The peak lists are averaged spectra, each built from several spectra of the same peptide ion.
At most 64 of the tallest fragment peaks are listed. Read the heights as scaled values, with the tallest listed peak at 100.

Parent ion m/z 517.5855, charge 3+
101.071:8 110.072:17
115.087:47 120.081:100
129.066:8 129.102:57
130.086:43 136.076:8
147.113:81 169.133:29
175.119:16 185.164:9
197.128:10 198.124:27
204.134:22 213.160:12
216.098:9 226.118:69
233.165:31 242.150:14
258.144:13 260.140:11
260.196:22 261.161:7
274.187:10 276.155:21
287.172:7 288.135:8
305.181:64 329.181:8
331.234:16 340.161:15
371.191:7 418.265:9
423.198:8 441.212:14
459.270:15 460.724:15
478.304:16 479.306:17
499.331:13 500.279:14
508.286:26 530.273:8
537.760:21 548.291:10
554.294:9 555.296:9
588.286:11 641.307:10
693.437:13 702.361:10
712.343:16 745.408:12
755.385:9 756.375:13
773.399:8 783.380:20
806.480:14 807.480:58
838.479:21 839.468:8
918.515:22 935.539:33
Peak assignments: y1 = 175.119; y5 = 641.307; y6 = 712.343; y7 = 783.380; y8++ = 460.724; y10++ = 537.760; y11++ = 588.286; b2 = 261.161; a2 = 233.165; imm(H) = 110.072; imm(F) = 120.081
Proposed peptide: FLDTPGHAAFTSMR
Reliability: 99%
Mods: none
Molecular formula: C69H103N19O20S
Calculated mass: 1549.7347 Da
Intensity explained: 20%
Protein: Translation initiation factor IF-2 (infB, P0A705)
Organism: Escherichia coli
Residues the ladder does not order: F1-L2, P5-G6, F10-M13

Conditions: The biological material was derived from Escherichia coli. MS2 fragmentation method: HCD.